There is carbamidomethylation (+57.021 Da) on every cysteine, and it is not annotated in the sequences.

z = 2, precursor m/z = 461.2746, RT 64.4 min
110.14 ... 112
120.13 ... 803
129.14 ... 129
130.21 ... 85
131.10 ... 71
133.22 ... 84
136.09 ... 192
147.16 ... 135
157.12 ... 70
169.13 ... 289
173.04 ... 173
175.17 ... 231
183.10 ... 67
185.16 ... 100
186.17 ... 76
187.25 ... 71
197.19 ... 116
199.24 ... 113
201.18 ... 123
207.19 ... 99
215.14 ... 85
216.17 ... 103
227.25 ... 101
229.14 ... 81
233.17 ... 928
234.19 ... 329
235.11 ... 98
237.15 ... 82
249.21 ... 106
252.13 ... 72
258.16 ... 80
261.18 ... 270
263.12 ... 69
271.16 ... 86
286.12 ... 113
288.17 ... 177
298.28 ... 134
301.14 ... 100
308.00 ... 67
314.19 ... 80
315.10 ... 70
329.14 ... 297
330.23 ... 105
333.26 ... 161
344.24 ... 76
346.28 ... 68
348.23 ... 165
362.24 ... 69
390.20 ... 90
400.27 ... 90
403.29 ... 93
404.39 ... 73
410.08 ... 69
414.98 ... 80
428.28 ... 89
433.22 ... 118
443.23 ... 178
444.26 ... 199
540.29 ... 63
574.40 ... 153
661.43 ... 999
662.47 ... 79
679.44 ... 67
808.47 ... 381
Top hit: LFSLGAVSK (almost certain, 99%)
Mods: none
Mass error: +1.7 ppm
Explained intensity: 47%
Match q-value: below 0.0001
Measured neutral mass: 920.535 Da
Order taken from the database: L4-A6
Fragment matches:
147.16 → y1
234.19 → y2
333.26 → y3
574.40 → y6
661.43 → y7
808.47 → y8
261.18 → b2
348.23 → b3
129.14 → y1-H2O
216.17 → y2-H2O
233.17 → a2
443.23 → b4-H2O or y5-H2O
120.13 → Imm-F
662.47 → y7 13C

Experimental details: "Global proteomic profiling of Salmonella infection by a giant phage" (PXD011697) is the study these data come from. Taxon: Salmonella phage SPN3US. Sample conditions: material: cells; medium: M9CA medium with glucose. The protein sample was treated with trypsin for digestion. Instrument = Orbitrap Fusion Lumos. Fragment tolerance: 0.5 m/z.